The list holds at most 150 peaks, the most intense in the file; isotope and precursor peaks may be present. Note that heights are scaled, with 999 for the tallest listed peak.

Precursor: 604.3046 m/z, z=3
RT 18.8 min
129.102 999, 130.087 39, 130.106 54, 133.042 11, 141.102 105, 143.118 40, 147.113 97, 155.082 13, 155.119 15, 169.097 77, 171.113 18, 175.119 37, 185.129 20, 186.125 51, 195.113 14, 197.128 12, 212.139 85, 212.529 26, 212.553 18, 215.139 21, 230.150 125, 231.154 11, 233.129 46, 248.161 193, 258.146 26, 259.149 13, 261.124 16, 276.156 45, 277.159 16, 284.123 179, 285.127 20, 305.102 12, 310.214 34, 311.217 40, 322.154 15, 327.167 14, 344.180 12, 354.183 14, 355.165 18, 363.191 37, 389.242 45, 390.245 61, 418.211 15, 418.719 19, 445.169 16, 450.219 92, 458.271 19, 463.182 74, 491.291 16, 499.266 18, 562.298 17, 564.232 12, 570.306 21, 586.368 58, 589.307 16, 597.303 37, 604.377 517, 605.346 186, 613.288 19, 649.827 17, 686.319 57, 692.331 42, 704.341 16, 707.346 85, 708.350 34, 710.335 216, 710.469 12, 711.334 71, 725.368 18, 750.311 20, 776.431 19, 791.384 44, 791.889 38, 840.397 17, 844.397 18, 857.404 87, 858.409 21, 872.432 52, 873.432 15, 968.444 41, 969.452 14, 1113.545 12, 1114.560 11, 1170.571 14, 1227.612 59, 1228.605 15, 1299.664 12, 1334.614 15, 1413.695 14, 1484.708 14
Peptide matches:
* TKPADAGGKQFPYSDTK | 0.99
PTMs: none
Molecular formula: C80H123N21O27
Precursor mass error: +1.2 ppm
Intensity explained: 56%
Bond coverage: 14 of 16
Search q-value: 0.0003
Protein: Sporulation related domain-containing protein (SAMN04488557_1824, A0A1I7NEH0)
Neutral mass: 1809.892 Da
Order not shown by the fragments: T1-K2, K9-Q10
Marked peaks: [(147.113, "y1"), (248.161, "y2"), (363.191, "y3"), (450.219, "y4"), (613.288, "y5"), (710.335, "y6"), (857.404, "y7"), (1113.545, "y9"), (1170.571, "y10"), (1227.612, "y11"), (649.827, "y12(2+)"), (707.346, "y13(2+)"), (1484.708, "y14"), (791.384, "y15(2+)"), (230.150, "b2"), (129.102, "y1-H2O"), (130.087, "y1-NH3"), (692.331, "y6-H2O"), (968.444, "y8-NH3"), (212.139, "b2-H2O"), (284.123, "int PAD"), (463.182, "int PYSD"), (564.232, "int PYSDT"), (130.106, "y1-H2O iso1"), (231.154, "b2 iso1"), (285.127, "int PAD iso1"), (711.334, "y6 iso1"), (791.889, "y15(2+) iso1"), (858.409, "y7 iso1"), (969.452, "y8-NH3 iso1"), (1228.605, "y11 iso1")]

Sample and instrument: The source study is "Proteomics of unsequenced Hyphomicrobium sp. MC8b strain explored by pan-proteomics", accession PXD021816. The biological material was derived from Hyphomicrobium sp. MC8b. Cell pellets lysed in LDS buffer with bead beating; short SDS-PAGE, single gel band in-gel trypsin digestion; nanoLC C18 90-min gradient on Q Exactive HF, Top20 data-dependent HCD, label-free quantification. The sample: strain: MC8b; material: cells; medium: mineral minimal medium; time: exponential phase; genome: PRJEB40967. Protease: trypsin. The measurements were made on Q Exactive HF.